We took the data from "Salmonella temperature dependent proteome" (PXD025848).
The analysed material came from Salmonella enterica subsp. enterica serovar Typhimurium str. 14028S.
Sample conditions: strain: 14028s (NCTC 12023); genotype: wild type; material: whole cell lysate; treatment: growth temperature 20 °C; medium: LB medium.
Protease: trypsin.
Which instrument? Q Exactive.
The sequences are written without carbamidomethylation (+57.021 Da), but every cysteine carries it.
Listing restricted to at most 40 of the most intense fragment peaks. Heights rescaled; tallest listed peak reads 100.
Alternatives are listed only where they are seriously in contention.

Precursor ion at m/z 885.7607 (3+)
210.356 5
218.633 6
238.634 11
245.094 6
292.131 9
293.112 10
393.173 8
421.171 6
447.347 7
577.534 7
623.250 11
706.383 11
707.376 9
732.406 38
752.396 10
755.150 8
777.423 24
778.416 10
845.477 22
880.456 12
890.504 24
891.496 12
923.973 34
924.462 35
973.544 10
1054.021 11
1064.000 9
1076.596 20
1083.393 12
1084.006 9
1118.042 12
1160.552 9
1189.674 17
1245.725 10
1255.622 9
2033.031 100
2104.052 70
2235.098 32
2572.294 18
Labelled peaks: b(3) = 292.13, int. YE = 293.11, a(4) = 393.17, b(4) = 421.17, b(6) = 623.25, y(6) = 706.38, y(13)(2+) = 752.40, y(7) = 777.42, y(15)(2+) = 880.46, y(8) = 890.50, y(16)(2+) = 923.97, y(9) = 1076.60, y(19)(2+) = 1118.04, y(10) = 1189.67, y(17) = 2033.03, y(18) = 2104.05, y(19) = 2235.10
Sequences that fit:
1. GAYEMAWSQQENALWLATSQSRK | 99%
Modifications: none
Monoisotopic mass: 2654.2547 Da
Precursor error: +2.1 ppm
Matched intensity: 60%
Cleavages seen: 12 of 22
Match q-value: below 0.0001